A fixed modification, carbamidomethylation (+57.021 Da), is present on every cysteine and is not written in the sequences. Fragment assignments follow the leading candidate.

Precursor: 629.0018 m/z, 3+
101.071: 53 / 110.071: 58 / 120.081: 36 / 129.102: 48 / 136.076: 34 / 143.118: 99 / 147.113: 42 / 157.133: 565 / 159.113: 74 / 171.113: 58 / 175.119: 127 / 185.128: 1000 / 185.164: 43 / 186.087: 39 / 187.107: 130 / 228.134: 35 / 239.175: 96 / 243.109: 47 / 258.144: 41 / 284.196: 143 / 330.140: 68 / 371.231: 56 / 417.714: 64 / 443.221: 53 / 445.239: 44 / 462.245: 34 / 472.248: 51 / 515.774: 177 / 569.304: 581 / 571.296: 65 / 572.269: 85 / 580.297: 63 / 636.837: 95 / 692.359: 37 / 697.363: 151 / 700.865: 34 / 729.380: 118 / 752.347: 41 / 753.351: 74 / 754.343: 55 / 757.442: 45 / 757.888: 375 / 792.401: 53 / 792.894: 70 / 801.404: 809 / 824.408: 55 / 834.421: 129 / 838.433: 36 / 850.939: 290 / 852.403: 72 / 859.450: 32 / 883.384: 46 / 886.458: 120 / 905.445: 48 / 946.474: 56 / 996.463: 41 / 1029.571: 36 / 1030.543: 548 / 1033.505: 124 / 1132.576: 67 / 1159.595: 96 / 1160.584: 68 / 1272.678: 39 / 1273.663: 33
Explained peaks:
* 175.119 = y1
* 472.248 = y4
* 569.304 = y5
* 697.363 = y6
* 834.421 = y7
* 417.714 = y7^2
* 1030.543 = y9
* 515.774 = y9^2
* 1159.595 = y10
* 580.297 = y10^2
* 1272.678 = y11
* 636.837 = y11^2
* 700.865 = y12^2
* 729.380 = y13^2
* 757.888 = y14^2
* 801.404 = y15^2
* 850.939 = y16^2
* 886.458 = y17^2
* 185.128 = b2
* 284.196 = b3
* 371.231 = b4
* 571.296 = y10-18^2
* 692.359 = y12-17^2
* 792.401 = y15-18^2
* 792.894 = y15-17^2
* 838.433 = b9-17
* 157.133 = a2
* 143.118 = int. AV-28
* 159.113 = int. VS-28
* 171.113 = int. AV
* 186.087 = int. GQ
* 187.107 = int. VS
* 243.109 = int. GGQ
* 258.144 = int. AVS
* 330.140 = int. SGGQ
* 462.245 = int. PVHQ
* 101.071 = Q immonium
* 110.071 = H immonium
Assignment: LAVSGGQLEPVHQPPAER
Confidence in the match: 0.99
PTMs: none
Molecular formula: C82H133N25O26
Monoisotopic mass: 1883.9854 Da
Precursor error: -0.9 ppm
Explained intensity: 82%
Bond coverage: 14 of 17
Observed mass: 1883.984 Da
Order not fixed by the main ion series: P10-V11, P15-E17

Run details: The digestion used trypsin. MS instrument: Orbitrap Exploris 480 | fragmentation: HCD.